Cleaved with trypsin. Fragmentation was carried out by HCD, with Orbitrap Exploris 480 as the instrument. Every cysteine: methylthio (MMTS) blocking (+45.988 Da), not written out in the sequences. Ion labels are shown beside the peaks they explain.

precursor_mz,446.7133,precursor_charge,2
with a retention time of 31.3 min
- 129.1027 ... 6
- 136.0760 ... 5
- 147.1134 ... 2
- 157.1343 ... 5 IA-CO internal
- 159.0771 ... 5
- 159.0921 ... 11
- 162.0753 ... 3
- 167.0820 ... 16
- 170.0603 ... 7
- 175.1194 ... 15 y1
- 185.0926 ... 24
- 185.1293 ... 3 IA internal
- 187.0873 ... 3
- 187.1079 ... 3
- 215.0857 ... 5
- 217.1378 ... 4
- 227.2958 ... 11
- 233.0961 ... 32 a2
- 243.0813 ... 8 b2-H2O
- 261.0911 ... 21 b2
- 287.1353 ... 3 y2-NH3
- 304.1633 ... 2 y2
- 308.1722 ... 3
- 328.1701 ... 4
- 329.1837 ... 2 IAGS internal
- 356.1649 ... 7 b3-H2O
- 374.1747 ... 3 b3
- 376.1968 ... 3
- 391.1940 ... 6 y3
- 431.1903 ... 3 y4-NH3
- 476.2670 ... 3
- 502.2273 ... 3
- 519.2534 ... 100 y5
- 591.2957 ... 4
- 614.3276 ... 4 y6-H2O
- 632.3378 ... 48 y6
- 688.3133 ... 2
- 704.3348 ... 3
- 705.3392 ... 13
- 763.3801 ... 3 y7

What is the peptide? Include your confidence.
EMIAGSER (prob. 0.99)

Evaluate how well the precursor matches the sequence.
Theory gives m/z 446.7133; the error is then 0.0 ppm.

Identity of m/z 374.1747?
The peak at m/z 374.1747 is b3: the first 3 residues (EMI), charge 1+.

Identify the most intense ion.
For m/z 519.2534, the assignment is y5: the last 5 residues (AGSER), charge 1+.

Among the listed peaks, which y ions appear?
y1, y2, y3, y5, y6 and y7.